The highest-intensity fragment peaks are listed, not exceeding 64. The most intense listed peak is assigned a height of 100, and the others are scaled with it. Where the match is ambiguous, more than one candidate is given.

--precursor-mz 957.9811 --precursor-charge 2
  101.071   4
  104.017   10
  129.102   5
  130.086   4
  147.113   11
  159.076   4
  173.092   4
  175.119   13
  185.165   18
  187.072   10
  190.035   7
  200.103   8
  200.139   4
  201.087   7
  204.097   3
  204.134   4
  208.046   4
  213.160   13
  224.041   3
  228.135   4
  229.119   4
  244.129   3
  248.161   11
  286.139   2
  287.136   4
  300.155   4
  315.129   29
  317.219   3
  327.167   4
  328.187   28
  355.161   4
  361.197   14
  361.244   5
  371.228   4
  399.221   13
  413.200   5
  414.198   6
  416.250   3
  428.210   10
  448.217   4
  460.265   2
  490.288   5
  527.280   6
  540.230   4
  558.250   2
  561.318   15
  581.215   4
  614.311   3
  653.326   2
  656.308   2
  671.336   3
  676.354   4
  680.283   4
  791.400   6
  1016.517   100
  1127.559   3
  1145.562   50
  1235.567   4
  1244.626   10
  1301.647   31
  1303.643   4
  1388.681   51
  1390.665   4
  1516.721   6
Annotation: y1+ at 175.119 | y2+ at 361.197 | y3+ at 460.265 | y4+ at 561.318 | y6+ at 791.400 | y8+ at 1016.517 | y9+ at 1145.562 | y10+ at 1244.626 | y11+ at 1301.647 | y12+ at 1388.681 | y13+ at 1516.721 | b2+ at 213.160 | b3+ at 328.187 | b4+ at 399.221 | b5+ at 527.280 | b6+ at 614.311 | b7+ at 671.336 | y9-H2O+ at 1127.559 | b7-H2O+ at 653.326 | a2+ at 185.165 | a4+ at 371.228 | int DA-CO at 159.076 | int DA at 187.072 | int AQ at 200.103 | int LD at 229.119 | int SGV at 244.129 | int GVE at 286.139 | int AQS at 287.136 | int LDA at 300.155 | int DAQ at 315.129 | int PQT at 327.167 | int EPQ at 355.161 | imm. Q at 101.071
Ranked matches: {"VLDAQSGVEPQTETVWR": "almost certain, 99%"}
Elemental formula: C83H131N23O29
Precursor mass error: -0.3 ppm
Matched intensity: 76%
Backbone bonds with an ion: 13 of 16
Protein: Elongation factor G (fusA, P80868)

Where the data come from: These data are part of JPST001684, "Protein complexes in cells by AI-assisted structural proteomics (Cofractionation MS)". Taxon: Bacillus subtilis subsp. subtilis str. 168. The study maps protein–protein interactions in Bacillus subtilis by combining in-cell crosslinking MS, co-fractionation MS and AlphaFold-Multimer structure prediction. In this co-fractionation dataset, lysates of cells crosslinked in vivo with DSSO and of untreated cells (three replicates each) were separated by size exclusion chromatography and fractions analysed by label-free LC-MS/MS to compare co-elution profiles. The sample: strain: 168. enzyme=trypsin. Spectrometer: Q Exactive.